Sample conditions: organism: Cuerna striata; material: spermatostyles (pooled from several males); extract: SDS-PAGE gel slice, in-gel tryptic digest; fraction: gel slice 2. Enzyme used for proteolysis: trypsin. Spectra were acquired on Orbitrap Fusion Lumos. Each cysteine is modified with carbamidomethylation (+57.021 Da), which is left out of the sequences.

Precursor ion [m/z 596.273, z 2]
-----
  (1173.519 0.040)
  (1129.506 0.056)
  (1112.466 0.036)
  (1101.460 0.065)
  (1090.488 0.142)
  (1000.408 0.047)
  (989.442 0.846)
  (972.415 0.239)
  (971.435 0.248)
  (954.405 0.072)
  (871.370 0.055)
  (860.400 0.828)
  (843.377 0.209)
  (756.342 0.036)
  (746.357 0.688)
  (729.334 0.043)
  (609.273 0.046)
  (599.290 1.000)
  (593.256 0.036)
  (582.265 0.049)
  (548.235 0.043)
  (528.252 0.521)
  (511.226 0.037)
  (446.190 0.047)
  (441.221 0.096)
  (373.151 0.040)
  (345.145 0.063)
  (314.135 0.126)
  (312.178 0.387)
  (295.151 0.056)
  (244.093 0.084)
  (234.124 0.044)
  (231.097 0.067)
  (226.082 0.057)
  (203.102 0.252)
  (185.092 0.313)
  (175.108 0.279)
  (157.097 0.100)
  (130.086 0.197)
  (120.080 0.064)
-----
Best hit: TTENFASEHR
How sure: 0.99
Modifications: none
Monoisotopic mass: 1190.5316 Da
Explained intensity: 88%
Bond coverage: 8 of 9
Annotation: 120.08 -> imm(F); 175.11 -> a2; 185.09 -> b2-18; 203.10 -> b2; 226.08 -> int. EN-18; 231.10 -> int. TE; 244.09 -> int. EN; 295.15 -> y2-17; 312.18 -> y2; 314.14 -> b3-18; 441.22 -> y3; 446.19 -> b4; 511.23 -> y4-17; 528.25 -> y4; 582.27 -> y5-17; 593.26 -> b5; 599.29 -> y5; 729.33 -> y6-17; 746.36 -> y6; 843.38 -> y7-17; 860.40 -> y7; 971.44 -> y8-18; 972.42 -> y8-17; 989.44 -> y8; 1000.41 -> b9-17; 1090.49 -> y9